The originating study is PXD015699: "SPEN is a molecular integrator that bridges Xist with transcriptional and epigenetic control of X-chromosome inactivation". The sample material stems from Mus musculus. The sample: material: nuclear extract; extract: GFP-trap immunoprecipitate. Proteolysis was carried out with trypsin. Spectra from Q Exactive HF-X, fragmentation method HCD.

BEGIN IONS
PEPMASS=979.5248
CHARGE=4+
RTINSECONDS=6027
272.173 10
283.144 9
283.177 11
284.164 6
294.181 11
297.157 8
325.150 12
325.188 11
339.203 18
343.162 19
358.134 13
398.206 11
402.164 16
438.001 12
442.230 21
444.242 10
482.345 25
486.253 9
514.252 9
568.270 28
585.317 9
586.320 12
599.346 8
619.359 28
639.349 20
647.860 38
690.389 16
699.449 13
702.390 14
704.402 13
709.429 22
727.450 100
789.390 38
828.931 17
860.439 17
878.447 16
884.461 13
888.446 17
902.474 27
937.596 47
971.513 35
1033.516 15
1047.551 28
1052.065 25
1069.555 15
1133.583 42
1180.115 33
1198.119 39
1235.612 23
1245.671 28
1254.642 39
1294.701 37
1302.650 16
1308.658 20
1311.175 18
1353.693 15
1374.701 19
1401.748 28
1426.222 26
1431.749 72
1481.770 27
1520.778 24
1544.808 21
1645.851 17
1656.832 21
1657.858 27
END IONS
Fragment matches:
294.181: y2
789.390: y7
902.474: y8
1656.832: y15
828.931: y15^2+
878.447: y16^2+
1052.065: y19^2+
1133.583: y20^2+
1198.119: y21^2+
1254.642: y22^2+
1311.175: y23^2+
482.345: b4
727.450: b7
937.596: b9
1294.701: b12
647.860: b12^2+
704.402: b13^2+
884.461: y8-H2O
709.429: b7-H2O
639.349: b12-NH3^2+
971.513: b17-H2O^2+
699.449: a7
339.203: int PIQ
343.162: int NDL
358.134: int QND
568.270: int PIQND
Best hit: RVLISGTPIQNDLLEYFSLVHFVNSGILGTAHEFK
ID confidence: 90%
Also possible: -
Mods: none | Elemental formula: C181H280N46O51 | Calculated monoisotopic mass: 3914.0731 Da | Precursor mass error: -0.8 ppm | Matched intensity: 50% | Bonds covered: 13 of 34 | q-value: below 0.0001 | Protein: DNA repair and recombination protein RAD54-like (Rad54l, P70270) | Taxon: Mus musculus | Neutral mass: 3914.070 Da